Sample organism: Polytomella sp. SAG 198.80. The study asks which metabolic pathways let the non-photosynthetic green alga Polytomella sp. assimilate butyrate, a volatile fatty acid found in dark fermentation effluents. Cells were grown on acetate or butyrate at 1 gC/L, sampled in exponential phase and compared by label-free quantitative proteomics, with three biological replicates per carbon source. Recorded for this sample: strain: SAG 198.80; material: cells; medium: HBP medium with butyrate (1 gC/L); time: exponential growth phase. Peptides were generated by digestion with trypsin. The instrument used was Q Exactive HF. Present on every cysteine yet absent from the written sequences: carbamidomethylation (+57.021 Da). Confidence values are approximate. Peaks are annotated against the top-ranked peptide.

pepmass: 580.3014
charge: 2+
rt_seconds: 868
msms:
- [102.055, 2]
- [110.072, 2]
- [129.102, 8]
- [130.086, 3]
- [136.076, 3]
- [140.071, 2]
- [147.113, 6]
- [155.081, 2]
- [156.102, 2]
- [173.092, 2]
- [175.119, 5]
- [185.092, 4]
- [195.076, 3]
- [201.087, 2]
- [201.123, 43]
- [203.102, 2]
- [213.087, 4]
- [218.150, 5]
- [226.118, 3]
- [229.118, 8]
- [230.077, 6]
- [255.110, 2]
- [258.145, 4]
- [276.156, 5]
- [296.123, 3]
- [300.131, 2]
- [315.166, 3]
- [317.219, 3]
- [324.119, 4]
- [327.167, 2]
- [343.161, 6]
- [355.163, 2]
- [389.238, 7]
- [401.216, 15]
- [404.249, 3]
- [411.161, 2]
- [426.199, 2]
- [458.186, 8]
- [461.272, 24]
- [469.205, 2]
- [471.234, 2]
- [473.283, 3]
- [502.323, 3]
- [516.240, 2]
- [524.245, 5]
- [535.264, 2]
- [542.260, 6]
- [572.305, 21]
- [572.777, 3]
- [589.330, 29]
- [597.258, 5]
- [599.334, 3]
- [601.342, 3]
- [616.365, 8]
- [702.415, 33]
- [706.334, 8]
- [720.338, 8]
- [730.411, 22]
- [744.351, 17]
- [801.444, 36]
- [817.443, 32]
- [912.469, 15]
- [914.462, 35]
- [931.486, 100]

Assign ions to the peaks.
147.113 y1
218.150 y2
317.219 y3
404.249 y4
461.272 y5
589.330 y6
702.415 y7
817.443 y8
931.486 y9
229.118 b2
343.161 b3
458.186 b4
129.102 y1-H2O
130.086 y1-NH3
572.305 y6-NH3
914.462 y9-NH3
201.123 a2
315.166 a3
230.077 internal-ND
258.145 internal-SVA

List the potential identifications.
DINDIQGSVAK
Confidence: 99%
Other contenders: n/a
Likely also present: ETEANNLLEK/2 at m/z 580.79, with y2 276.156, y3 389.238, y4 502.323, y5 616.365, y6 730.411, y7 801.444